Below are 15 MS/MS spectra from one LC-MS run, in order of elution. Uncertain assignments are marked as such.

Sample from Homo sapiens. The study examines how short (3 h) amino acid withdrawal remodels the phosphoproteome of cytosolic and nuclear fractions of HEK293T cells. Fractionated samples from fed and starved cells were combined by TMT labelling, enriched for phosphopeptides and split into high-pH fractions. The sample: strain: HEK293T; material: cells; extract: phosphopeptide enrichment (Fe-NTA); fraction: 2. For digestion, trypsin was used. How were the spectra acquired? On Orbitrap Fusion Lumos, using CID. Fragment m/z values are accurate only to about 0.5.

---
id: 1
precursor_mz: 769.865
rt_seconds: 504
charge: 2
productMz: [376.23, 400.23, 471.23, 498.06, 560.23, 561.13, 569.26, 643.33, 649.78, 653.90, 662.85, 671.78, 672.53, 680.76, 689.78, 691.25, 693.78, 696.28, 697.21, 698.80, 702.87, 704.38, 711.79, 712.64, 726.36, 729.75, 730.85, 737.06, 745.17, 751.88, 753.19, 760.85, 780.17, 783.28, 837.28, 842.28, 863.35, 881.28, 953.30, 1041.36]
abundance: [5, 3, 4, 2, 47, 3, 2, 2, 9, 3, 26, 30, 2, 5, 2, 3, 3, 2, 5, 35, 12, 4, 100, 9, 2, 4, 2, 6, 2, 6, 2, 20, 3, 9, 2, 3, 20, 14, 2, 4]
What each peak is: y_1 +K[+229.1629] 376.23, y_3 +PS 560.23, y_5 +TT[+79.9663] 842.28, y_7 +AQ 1041.36, b_2 +[+229.1629]-TS[+79.9663] 498.06, b_4 +AQ 697.21, y_4-H3PO4 643.33, y_6-NH3 953.30, b_2-H3PO4 400.23, b_3-H3PO4 471.23, b_5-H2O 780.17, b_6-H3PO4 881.28, parent-H2O 2+ 760.85, y_3 M+1 561.13
Candidate: [+229.1629]-TS[+79.9663]AQTT[+79.9663]PSK[+229.1629] [50%]; alternatively [+229.1629]-T[+79.9663]SAQTT[+79.9663]PSK[+229.1629] [30%]; alternatively [+229.1629]-TS[+79.9663]AQT[+79.9663]TPSK[+229.1629] [10%]; alternatively [+229.1629]-T[+79.9663]SAQT[+79.9663]TPSK[+229.1629] [5%]
Same sequence; the site is what is uncertain.

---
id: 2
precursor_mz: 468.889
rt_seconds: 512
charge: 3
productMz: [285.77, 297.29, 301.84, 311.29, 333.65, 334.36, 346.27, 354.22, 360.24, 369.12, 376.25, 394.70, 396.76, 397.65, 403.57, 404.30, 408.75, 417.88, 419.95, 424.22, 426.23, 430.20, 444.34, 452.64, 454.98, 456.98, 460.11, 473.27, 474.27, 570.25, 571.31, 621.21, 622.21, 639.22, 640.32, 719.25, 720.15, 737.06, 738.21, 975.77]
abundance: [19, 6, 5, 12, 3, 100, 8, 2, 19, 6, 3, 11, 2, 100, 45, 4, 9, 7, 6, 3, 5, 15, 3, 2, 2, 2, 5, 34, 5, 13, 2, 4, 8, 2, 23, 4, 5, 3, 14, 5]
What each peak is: y_2 +PK[+229.1629] 473.27, y_3 +P 570.25, y_3 2+ 285.77, y_4 2+ +P 334.36, b_2 +[+229.1629]-SS 404.30, b_4 +S[+79.9663]S[+79.9663] 738.21, y_5-H2O 2+ 408.75, b_4-H3PO4 640.32, b_4-H2O 720.15, y_2 M+1 474.27
Candidate: [+229.1629]-SSS[+79.9663]S[+79.9663]PPPK[+229.1629] [30%]; alternatively [+229.1629]-S[+79.9663]SSS[+79.9663]PPPK[+229.1629] [25%]; alternatively [+229.1629]-SS[+79.9663]SS[+79.9663]PPPK[+229.1629] [25%]; alternatively [+229.1629]-S[+79.9663]S[+79.9663]SSPPPK[+229.1629] [10%]
Same sequence; the site is what is uncertain.

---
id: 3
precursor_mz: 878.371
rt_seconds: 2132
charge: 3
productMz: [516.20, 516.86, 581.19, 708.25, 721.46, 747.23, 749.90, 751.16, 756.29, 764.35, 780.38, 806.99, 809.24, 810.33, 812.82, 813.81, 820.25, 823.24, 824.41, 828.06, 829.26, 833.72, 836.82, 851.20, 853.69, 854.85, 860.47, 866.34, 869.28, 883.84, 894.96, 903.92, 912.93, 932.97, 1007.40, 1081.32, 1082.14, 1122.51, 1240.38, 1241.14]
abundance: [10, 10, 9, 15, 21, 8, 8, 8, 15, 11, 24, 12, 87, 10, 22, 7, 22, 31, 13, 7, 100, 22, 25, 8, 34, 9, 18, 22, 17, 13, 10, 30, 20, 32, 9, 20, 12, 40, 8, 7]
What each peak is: y_7 809.24, y_15 2+ 756.29, b_4 708.25, b_5 +D 823.24, b_7 +PS 1007.40, b_8 +D 1122.51, b_14 2+ 833.72, b_16 2+ +SA 912.93, y_9-H3PO4 869.28, y_15-H2O 2+ 747.23, b_16-H2O 2+ 903.92, y_7 M+1 810.33, b_5 M+1 824.41
Candidate: [+229.1629]-SEVYDPSDPTGSDSSAPGSS[+79.9663]PER [70%]; alternatively [+229.1629]-SEVYDPSDPTGSDSSAPGS[+79.9663]SPER [15%]
Same sequence; the site is what is uncertain.

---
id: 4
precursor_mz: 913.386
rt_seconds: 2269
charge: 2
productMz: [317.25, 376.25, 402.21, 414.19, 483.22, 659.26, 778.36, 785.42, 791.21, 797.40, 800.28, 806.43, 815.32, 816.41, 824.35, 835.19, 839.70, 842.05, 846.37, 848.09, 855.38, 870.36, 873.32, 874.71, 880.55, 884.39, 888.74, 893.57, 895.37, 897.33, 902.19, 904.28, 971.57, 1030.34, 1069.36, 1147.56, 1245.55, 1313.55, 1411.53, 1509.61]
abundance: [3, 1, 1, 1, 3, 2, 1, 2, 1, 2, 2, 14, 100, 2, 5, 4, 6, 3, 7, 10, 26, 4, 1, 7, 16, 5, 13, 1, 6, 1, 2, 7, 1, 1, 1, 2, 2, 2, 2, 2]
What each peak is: y_3 +NLR 402.21, y_5 +QE 659.26, y_11 1245.55, y_13 +PS[+79.9663] 1509.61, b_1 +[+229.1629]-S 317.25, y_7-H3PO4 785.42, y_11-H3PO4 1147.56, y_13-H3PO4 1411.53, b_3-H3PO4 483.22, b_6-H2O 778.36, b_9-H3PO4 1069.36, parent-H2O 2+ 904.28
Candidate: [+229.1629]-SPS[+79.9663]GSAFGS[+79.9663]QENLR [85%]

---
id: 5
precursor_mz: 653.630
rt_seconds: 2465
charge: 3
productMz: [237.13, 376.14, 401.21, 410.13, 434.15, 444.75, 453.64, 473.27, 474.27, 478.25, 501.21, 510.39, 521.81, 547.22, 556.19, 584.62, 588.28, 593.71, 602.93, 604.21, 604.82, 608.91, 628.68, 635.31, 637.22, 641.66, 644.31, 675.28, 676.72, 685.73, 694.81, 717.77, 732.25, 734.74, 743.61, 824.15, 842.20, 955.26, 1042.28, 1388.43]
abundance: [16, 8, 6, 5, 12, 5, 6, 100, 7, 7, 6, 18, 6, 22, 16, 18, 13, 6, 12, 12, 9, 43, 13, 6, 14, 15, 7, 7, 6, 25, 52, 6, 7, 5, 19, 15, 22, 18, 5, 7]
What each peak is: y_1 +K[+229.1629] 376.14, y_2 +P 473.27, y_2 2+ 237.13, y_3 +D 588.28, y_4 +S 675.28, y_5 +G 732.25, y_6 2+ +S 410.13, y_7 2+ +S 453.64, y_8 2+ +L 510.39, y_12 2+ 717.77, y_8-H2O 2+ 501.21, b_7-NH3 824.15, b_8-H3PO4 842.20, b_9-H3PO4 955.26, b_9-H3PO4 2+ 478.25, b_10-H3PO4 1042.28, b_10-H3PO4 2+ 521.81, b_12-H3PO4 2+ 593.71, b_13-H3PO4 2+ 637.22, b_14-H3PO4 1388.43, b_14-H3PO4 2+ 694.81, b_14-H2O 2+ 734.74, b_14 2+ or b_15-H3PO4 2+ 743.61, y_2 M+1 474.27
Candidate: [+42.0106]-S[+79.9663]EGESQTVLSSGSDPK[+229.1629] [60%]; alternatively [+42.0106]-SEGES[+79.9663]QTVLSSGSDPK[+229.1629] [30%]; alternatively [+42.0106]-SEGESQT[+79.9663]VLSSGSDPK[+229.1629] [5%]
Same sequence; the site is what is uncertain.

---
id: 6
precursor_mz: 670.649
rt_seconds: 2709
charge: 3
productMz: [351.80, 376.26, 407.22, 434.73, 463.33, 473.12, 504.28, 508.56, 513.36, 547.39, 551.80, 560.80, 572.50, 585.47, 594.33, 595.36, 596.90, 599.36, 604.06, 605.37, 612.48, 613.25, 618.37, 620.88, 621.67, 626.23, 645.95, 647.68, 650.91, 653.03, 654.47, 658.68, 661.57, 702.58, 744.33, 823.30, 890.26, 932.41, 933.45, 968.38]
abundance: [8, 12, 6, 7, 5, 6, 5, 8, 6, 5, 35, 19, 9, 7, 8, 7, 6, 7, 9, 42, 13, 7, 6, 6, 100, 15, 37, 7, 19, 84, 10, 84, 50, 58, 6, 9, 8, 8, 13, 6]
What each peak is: y_7 605.37, y_8 +P 702.58, y_8 2+ 351.80, y_10 +ST 890.26, b_5 823.30, b_8 2+ +PSL 560.80, b_9 2+ +S 604.06, b_3-H3PO4 513.36, b_10-H2O 2+ 645.95, b_11-H3PO4 2+ 654.47
Candidate: [+229.1629]-DVS[+79.9663]PDPSLSTPGSAGSAR [90%]

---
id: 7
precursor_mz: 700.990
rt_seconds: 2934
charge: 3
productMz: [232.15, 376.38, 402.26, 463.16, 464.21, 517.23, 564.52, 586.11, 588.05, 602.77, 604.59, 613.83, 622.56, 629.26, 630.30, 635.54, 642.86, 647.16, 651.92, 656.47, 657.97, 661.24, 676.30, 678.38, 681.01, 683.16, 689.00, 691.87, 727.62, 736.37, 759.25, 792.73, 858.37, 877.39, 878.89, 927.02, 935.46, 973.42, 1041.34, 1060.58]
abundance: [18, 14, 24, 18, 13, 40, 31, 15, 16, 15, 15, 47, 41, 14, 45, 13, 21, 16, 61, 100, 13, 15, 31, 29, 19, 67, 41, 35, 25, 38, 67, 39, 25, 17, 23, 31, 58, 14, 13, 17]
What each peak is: y_2 +GR 232.15, y_4 +GI 402.26, y_5 +D 517.23, y_6 +I 630.30, y_8 +VE 858.37, y_9 +D 973.42, y_10 +S 1060.58, y_11 2+ +N 588.05, b_8 1041.34, b_9 2+ +S 564.52, b_12 2+ +DVE 736.37, b_13 2+ +I 792.73, b_15 2+ +DG 878.89, b_16 2+ +I 935.46, b_5-H3PO4 661.24, y_7 or b_5 759.25
Candidate: [+229.1629]-TSSSS[+79.9663]PANSDVEIDGIGR [50%]; alternatively [+229.1629]-TSSS[+79.9663]SPANSDVEIDGIGR [15%]; alternatively [+229.1629]-TSS[+79.9663]SSPANSDVEIDGIGR [15%]; alternatively [+229.1629]-TS[+79.9663]SSSPANSDVEIDGIGR [15%]
Same sequence; the site is what is uncertain.

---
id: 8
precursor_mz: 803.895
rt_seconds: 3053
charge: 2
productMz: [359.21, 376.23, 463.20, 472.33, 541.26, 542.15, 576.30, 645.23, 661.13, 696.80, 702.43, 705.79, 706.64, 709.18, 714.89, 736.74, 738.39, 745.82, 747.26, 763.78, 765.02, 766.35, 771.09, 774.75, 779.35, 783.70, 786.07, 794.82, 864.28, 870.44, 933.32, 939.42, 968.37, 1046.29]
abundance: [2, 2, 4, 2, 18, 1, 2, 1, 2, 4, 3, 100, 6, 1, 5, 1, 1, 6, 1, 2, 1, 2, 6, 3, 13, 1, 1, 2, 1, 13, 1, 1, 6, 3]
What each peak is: y_2 +SK[+229.1629] 463.20, y_7 968.37, y_5-H3PO4 702.43, y_7-H3PO4 870.44, b_3-H3PO4 541.26, b_6-H3PO4 766.35, b_7-H3PO4 933.32, b_8-H3PO4 1046.29, a_5 779.35, b_3-H3PO4 M+1 542.15
Candidate: [+229.1629]-ELS[+79.9663]PAGS[+79.9663]ISK[+229.1629] [98%]

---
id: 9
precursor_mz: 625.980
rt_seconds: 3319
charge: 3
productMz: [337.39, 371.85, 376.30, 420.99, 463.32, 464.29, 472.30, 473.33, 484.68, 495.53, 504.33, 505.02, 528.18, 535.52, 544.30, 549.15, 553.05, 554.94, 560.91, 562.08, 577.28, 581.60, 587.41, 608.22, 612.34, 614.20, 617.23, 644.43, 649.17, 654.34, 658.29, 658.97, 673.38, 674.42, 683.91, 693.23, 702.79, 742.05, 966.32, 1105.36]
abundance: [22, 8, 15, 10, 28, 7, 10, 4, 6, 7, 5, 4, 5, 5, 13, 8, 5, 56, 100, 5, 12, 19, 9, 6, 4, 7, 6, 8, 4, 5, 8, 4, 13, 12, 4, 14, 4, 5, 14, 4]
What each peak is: y_1 +K[+229.1629] 376.30, y_2 +S 463.32, y_4 +PI 673.38, y_4 2+ 337.39, y_5 2+ +S[+79.9663] 420.99, y_6 2+ +Q 484.68, y_7 2+ +T 535.52, y_10 2+ +PS[+79.9663]A 702.79, b_2 +[+229.1629]-EI 472.30, y_5-H3PO4 2+ 371.85, b_10-H3PO4 2+ 658.29, y_2 M+1 464.29
Candidate: [+229.1629]-EIPS[+79.9663]ATQS[+79.9663]PISK[+229.1629] [75%]; alternatively [+229.1629]-EIPSAT[+79.9663]QS[+79.9663]PISK[+229.1629] [20%]
Same sequence; the site is what is uncertain.

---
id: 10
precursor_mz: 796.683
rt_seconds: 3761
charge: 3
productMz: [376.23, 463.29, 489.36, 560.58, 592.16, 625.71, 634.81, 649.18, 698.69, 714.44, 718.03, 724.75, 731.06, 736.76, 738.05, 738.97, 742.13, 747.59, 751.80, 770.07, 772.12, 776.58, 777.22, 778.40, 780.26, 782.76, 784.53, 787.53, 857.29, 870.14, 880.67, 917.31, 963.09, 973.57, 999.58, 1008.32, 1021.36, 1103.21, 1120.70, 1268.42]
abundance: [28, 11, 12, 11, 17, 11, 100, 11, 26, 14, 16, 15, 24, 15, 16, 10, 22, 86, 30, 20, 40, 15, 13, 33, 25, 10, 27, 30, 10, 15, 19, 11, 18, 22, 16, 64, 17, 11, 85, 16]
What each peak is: y_6 592.16, y_9 +PDL 917.31, y_12 +PSS[+79.9663] 1268.42, y_12 2+ 634.81, y_15 2+ +AGF 772.12, b_7 973.57, b_8 +F 1120.70, y_14 2+ or b_11 2+ 736.76
Candidate: [+229.1629]-VEEEEAGFPSS[+79.9663]PDLGSEGSR [80%]; alternatively [+229.1629]-VEEEEAGFPS[+79.9663]SPDLGSEGSR [5%]
Same sequence; the site is what is uncertain.

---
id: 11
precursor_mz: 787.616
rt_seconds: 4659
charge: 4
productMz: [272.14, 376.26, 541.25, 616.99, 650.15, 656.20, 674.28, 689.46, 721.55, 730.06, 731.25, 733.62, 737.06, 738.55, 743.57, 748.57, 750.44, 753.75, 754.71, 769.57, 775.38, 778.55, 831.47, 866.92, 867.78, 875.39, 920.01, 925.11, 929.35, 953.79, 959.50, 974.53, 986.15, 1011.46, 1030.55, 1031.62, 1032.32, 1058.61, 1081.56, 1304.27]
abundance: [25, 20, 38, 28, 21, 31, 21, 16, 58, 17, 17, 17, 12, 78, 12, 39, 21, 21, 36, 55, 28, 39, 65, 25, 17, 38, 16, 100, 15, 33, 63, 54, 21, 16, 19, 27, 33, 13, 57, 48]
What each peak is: y_2 +PR 272.14, y_5 +PAT 541.25, y_6 +D 656.20, y_9 +SNE 986.15, y_12 2+ +VDV 650.15, b_11 2+ 875.39, b_12 2+ +V 925.11, b_13 2+ +V 974.53, b_14 2+ +D 1032.32, b_15 2+ +V 1081.56, b_19 2+ 1304.27
Candidate: [+229.1629]-Y[+79.9663]DSDGDK[+229.1629]SDDLVVDVSNEDPATPR [50%]; alternatively [+229.1629]-YDS[+79.9663]DGDK[+229.1629]SDDLVVDVSNEDPATPR [25%]; alternatively [+229.1629]-YDSDGDK[+229.1629]S[+79.9663]DDLVVDVSNEDPATPR [15%]
Same sequence; the site is what is uncertain.

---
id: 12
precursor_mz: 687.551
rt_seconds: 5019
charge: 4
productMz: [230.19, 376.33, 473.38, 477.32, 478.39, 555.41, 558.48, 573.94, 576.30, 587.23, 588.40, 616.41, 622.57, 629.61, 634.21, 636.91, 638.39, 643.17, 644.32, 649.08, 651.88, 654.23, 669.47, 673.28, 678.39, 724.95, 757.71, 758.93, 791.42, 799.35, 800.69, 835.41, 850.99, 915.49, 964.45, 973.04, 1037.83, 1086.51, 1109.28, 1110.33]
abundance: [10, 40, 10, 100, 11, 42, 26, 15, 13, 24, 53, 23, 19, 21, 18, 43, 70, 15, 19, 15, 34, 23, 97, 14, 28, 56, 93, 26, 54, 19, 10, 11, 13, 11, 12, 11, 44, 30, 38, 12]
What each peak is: y_1 +K[+229.1629] 376.33, y_2 +T 477.32, y_3 +V 576.30, b_3 +[+229.1629]-DIE 587.23, b_5 +VL 799.35, b_11 2+ 835.41, b_13 2+ +EE 964.45, b_15 2+ +DE 1086.51, y_3-H2O 558.48, b_12-H3PO4 2+ 850.99, b_13-H3PO4 2+ 915.49, b_14-H3PO4 2+ 973.04, b_15-H3PO4 2+ 1037.83, y_2 M+1 478.39
Candidate: [+229.1629]-DIEVLS[+79.9663]EDT[+79.9663]DYEEDEVTK[+229.1629] [60%]; alternatively [+229.1629]-DIEVLS[+79.9663]EDTDY[+79.9663]EEDEVTK[+229.1629] [15%]; alternatively [+229.1629]-DIEVLSEDT[+79.9663]DY[+79.9663]EEDEVTK[+229.1629] [10%]
Same sequence; the site is what is uncertain.

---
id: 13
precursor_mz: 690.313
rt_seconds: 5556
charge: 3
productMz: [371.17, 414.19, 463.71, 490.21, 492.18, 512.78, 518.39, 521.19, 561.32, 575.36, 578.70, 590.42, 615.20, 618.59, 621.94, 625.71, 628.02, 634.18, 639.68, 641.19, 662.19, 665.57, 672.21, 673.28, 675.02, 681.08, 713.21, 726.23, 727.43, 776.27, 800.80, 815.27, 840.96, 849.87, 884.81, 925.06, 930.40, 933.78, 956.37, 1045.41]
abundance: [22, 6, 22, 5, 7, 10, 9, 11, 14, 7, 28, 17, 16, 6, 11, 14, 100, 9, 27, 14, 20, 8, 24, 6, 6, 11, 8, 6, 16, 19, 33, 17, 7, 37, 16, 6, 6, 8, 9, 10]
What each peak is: y_4 371.17, y_5 +F 518.39, y_8 +PEA 815.27, y_9 +D 930.40, y_10 +D 1045.41, b_5 713.21, b_10 2+ 628.02, b_13 2+ +PEA 776.27, b_14 2+ +F 849.87, b_16 2+ +PA 933.78, b_5-H3PO4 615.20, b_9-H3PO4 2+ 521.19, b_9-H2O 2+ 561.32, b_10-H3PO4 2+ 578.70, b_13-H3PO4 2+ 727.43, b_14-H3PO4 2+ 800.80, b_14-H2O 2+ 840.96, b_16-H3PO4 2+ 884.81
Candidate: [+229.1629]-SSAS[+79.9663]APDVDDPEAFPALA [35%]; alternatively [+229.1629]-S[+79.9663]SASAPDVDDPEAFPALA [25%]; alternatively [+229.1629]-SS[+79.9663]ASAPDVDDPEAFPALA [25%]
Same sequence; the site is what is uncertain.

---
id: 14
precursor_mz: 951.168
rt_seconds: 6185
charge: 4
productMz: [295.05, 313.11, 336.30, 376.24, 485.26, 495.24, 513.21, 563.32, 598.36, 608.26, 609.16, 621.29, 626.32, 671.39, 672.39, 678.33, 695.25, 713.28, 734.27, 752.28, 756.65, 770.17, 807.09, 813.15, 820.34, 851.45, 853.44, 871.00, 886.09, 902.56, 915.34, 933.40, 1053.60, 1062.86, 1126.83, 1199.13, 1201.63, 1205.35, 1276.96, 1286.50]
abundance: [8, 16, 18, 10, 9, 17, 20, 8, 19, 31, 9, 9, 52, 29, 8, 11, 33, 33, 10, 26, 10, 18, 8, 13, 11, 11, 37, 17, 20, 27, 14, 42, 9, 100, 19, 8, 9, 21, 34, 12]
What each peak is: y_1 +K[+229.1629] 376.24, y_4 +PPT 671.39, y_4 2+ 336.30, y_8 2+ 563.32, y_11 2+ +VEA 713.28, y_12 2+ +S 756.65, y_18 2+ 1062.86, y_22 2+ 1276.96, b_5 678.33, b_6 +E 807.09, y_18-H2O 2+ 1053.60, b_4-H2O 513.21, y_4 M+1 672.39
Candidate: [+42.0106]-M[+15.9949]EDPFEEADQPTTEPGMVLDSVEAGDTT[+79.9663]PPTK[+229.1629] [70%]; alternatively [+42.0106]-M[+15.9949]EDPFEEADQPTTEPGMVLDSVEAGDT[+79.9663]TPPTK[+229.1629] [15%]
Same sequence; the site is what is uncertain.

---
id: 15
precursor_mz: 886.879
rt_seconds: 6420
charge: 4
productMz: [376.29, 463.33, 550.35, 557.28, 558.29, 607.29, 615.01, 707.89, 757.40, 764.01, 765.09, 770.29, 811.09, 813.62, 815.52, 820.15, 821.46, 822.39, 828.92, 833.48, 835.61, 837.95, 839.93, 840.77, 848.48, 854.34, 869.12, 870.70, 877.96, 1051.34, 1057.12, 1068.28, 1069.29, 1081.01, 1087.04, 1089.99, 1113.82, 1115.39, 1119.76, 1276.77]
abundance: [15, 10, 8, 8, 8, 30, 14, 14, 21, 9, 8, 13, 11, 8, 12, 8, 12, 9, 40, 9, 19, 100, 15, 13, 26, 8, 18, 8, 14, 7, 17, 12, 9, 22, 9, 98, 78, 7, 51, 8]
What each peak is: b_3 +[+229.1629]-TII 557.28, b_5 +TV 757.40, b_8 +DQD 1115.39, b_9 2+ +L 615.01, b_11 2+ +GE 707.89, b_13 2+ +LE 828.92, b_6-H2O 854.34
Candidate: [+229.1629]-TIITVDQDLGELELNDES[+79.9663]SDS[+79.9663]DEEM[+15.9949]TAVA [15%]; alternatively [+229.1629]-TIITVDQDLGELELNDESS[+79.9663]DS[+79.9663]DEEM[+15.9949]TAVA [10%]; alternatively [+229.1629]-TIITVDQDLGELELNDES[+79.9663]S[+79.9663]DSDEEM[+15.9949]TAVA [10%]; alternatively [+229.1629]-TIITVDQDLGELELNDESSDS[+79.9663]DEEM[+15.9949]T[+79.9663]AVA [5%]
Same sequence; the site is what is uncertain.